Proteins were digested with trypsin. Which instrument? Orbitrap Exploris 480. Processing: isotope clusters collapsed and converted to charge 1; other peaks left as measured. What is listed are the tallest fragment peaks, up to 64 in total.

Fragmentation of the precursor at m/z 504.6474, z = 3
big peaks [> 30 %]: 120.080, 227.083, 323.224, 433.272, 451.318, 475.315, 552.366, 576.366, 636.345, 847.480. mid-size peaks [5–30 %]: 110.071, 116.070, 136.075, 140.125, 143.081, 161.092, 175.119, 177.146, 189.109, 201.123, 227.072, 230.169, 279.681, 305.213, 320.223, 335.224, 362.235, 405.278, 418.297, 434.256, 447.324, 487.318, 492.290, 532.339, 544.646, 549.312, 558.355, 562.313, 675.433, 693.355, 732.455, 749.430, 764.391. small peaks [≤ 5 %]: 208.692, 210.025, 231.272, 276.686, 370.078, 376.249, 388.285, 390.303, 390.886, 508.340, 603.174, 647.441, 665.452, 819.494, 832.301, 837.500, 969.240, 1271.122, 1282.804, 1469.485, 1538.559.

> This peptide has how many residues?
Residues: 9.

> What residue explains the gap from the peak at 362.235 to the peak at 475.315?
That is a gap of 113.080, so it matches leucine or isoleucine (L/I) (residue mass 113.084).

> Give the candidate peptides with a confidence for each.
{"(tmtpro)-GITVGDLTK(tmtpro)": "99%"}

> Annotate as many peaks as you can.
mz,ion
451.318,y1
552.366,y2
576.366,b3
847.480,b6
475.315,b2
305.213,tag ion
558.355,b3-H2O
362.235,b1
447.324,a2
675.433,b4
732.455,b5
647.441,y3-H2O
665.452,y3
819.494,y5-H2O
837.500,y5
276.686,y2++